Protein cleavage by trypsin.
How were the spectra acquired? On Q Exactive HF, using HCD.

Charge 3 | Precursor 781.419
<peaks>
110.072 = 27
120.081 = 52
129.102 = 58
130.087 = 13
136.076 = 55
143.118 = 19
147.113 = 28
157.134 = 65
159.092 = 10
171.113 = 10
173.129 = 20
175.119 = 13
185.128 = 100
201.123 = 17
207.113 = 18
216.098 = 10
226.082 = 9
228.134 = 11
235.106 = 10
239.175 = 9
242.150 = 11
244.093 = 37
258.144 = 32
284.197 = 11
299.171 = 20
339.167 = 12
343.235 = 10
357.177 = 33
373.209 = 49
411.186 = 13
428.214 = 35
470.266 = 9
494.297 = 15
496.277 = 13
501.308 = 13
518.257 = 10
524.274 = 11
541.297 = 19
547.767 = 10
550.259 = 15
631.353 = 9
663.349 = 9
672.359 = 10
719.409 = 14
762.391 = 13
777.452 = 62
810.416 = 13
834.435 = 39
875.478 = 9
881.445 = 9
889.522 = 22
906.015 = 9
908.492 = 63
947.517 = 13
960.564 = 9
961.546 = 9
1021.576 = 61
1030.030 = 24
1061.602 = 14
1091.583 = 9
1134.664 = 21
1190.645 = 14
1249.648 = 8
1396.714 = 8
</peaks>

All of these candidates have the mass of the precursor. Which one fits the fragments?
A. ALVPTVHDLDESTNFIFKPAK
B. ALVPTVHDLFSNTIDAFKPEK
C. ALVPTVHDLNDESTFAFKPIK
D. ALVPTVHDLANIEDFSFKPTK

Answer: B
How many b and y ions does each candidate match? 6 for A, 12 for B, 6 for C and 7 for D.

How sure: 99%
Peak assignments: b2 (185.128), a2 (157.134), y1-H2O (129.102), Imm-F (120.081), y3 (373.209), y7 (834.435), y2-H2O (258.144), y1 (147.113), Imm-H (110.072), y18++ (1030.030), int. PTVHD (550.259), y6 (719.409), y1-NH3 (130.087), y4 (501.308), y8 (947.517), b3 (284.197), y4-H2O++ (242.150), int. PTVHDL (663.349), y15++ (881.445), y11 (1249.648), y12 (1396.714)